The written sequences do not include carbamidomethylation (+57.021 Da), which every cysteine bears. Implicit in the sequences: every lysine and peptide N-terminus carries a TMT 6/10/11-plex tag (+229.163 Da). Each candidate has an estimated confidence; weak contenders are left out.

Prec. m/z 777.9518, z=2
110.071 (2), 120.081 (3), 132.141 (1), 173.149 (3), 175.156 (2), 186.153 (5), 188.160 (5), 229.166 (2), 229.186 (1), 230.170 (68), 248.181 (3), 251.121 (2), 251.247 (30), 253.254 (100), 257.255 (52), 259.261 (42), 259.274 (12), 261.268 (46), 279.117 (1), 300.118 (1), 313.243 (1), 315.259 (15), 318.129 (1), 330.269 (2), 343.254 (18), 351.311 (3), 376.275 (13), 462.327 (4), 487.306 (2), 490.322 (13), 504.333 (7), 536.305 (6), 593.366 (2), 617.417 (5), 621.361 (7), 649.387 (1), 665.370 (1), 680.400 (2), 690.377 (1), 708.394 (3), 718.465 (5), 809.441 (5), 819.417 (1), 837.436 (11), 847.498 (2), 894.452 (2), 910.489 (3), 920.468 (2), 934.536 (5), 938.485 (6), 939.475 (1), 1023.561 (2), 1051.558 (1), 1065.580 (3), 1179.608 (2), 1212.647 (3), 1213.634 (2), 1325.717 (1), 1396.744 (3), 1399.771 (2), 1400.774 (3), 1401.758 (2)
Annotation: y1 (376.275), y2 (504.333), y3 (617.417), y4 (718.465), y6 (934.536), y7 (1065.580), y8 (1212.647), b1 (343.254), b2 (490.322), b3 (621.361), b4 (708.394), b5 (837.436), b6 (938.485), b7 (1051.558), y2-NH3 (487.306), b4-H2O (690.377), b6-H2O (920.468), a1 (315.259), a2 (462.327), a3 (593.366), a4 (680.400), a5 (809.441), a6 (910.489), int. SET-H2O (300.118), int. SET (318.129), Imm-F (120.081), intact tag (230.170)
First choice: LFMSETLQK
How sure: 0.99
Chemical formula: C65[13C]8H121N13[15N]2O19S | Monoisotopic mass: 1553.8893 Da | Bond coverage: 8 of 8 | Organism: Mytilus galloprovincialis

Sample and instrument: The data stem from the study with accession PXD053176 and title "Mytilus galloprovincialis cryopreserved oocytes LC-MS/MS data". Origin (species): Mytilus galloprovincialis. Experimental condition: material: oocytes; multiplexed conditions: seawater control, DMSO 1.5 M, ethylene glycol 1.5 M, each cryoprotectant with flash freezing or monitored slow freezing; fraction: 7. Enzyme: trypsin. Data were collected on LTQ Orbitrap Elite.